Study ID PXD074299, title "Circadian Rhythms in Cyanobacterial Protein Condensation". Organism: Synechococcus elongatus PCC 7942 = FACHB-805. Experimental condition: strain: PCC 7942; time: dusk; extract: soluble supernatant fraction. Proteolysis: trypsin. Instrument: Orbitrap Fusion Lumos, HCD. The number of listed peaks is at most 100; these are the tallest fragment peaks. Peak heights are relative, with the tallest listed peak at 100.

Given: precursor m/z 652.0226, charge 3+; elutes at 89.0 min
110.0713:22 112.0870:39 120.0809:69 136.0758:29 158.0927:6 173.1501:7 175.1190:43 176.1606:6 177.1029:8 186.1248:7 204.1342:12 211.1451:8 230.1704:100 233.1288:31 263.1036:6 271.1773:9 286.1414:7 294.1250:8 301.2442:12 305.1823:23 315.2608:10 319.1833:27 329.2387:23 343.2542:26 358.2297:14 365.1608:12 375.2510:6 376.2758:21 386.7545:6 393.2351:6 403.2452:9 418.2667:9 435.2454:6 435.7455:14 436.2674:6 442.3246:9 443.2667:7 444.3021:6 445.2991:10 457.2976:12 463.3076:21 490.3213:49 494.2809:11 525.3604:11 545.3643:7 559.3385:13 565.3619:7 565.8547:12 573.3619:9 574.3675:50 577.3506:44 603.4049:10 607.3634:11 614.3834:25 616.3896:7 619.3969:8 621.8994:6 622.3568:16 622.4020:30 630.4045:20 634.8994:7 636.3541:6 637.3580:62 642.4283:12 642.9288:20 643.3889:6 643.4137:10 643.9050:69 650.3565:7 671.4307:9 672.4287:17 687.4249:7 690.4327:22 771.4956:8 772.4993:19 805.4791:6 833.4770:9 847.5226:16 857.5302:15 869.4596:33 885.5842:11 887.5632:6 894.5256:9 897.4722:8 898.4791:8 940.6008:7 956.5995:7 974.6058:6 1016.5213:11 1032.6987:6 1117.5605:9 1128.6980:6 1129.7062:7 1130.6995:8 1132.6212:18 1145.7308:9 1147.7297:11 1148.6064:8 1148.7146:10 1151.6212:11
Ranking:
1. [TMT6plex]-IFM[Oxidation]PYYGFLNSK[TMT6plex] (secure, 99%)
Calculated monoisotopic mass: 1953.0476 Da; Precursor mass error: -0.8 ppm; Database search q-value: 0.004
Peak identities: 230.1704 cleaved tag | 120.0809 immonium F | 637.3580 b3 | 490.3213 b2 | 577.3506 y3 | 136.0758 immonium Y | 343.2542 b1 | 690.4327 y4 | 463.3076 y2 | 376.2758 y1 | 672.4287 y4-H2O | 559.3385 y3-H2O | 315.2608 a1 | 445.2991 y2-H2O | 1117.5605 b7 | 894.5256 y6 | 833.4770 b5-CH4SO | 573.3619 b3-CH4SO | 898.4791 b5 isotope | 897.4722 b5 | 650.3565 y9-H2O^2+